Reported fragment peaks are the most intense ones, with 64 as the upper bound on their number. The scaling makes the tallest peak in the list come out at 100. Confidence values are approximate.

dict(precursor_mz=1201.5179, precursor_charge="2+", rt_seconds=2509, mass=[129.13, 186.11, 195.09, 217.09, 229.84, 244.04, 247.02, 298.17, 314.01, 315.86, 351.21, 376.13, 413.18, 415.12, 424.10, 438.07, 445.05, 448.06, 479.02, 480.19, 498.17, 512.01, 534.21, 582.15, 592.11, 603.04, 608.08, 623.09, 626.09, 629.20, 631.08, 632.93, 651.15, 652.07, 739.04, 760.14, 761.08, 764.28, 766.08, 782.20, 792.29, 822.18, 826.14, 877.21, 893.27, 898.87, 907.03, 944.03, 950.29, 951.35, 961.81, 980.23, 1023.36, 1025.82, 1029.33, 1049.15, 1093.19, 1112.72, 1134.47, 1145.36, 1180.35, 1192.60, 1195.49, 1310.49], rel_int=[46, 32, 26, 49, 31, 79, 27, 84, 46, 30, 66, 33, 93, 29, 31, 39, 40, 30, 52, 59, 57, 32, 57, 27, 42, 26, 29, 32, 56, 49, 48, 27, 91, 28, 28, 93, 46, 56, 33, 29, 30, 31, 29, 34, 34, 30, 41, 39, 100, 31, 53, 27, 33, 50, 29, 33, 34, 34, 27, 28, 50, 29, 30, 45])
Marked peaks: 351.21 (y3+ +FGK), 479.02 (y5+ +GA), 651.15 (y7+ +GD), 764.28 (y8+ +L), 893.27 (y9+ +E), 950.29 (y10+ +G), 1180.35 (y12+ +MV), 247.02 (b2+ +MD), 631.08 (b6+), 760.14 (b7+ +E), 1093.19 (b9+ +FW), 603.04 (a6+), 582.15 (y12-H2O++ or y12-NH3++), 1192.60 (p-H2O++), 652.07 (y7+ M+1), 761.08 (b7+ M+1), 951.35 (y10+ M+1)
Top hit: MDTDPAEFWEMVGELGDGAFGK, 99%
Modified residues: none | Elemental formula: C106H152N24O36S2 | Calculated mass: 2401.0242 Da | From protein: Sterile20-like kinase, isoform B (Slik, Q9W179) | Location: 29-50 | Species: Drosophila melanogaster | Order not fixed by the main ion series: M1-D2, T3-A6, F8-W9, M11-V12, G16-D17, G18-A19, F20-K22

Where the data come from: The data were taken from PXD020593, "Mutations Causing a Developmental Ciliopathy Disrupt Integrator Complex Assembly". The study's record names Drosophila melanogaster and Homo sapiens. Experimental condition: strain: S2. Protease: trypsin. Instrument = Orbitrap Fusion. Fragments were measured at unit resolution, so match them within 0.5 m/z.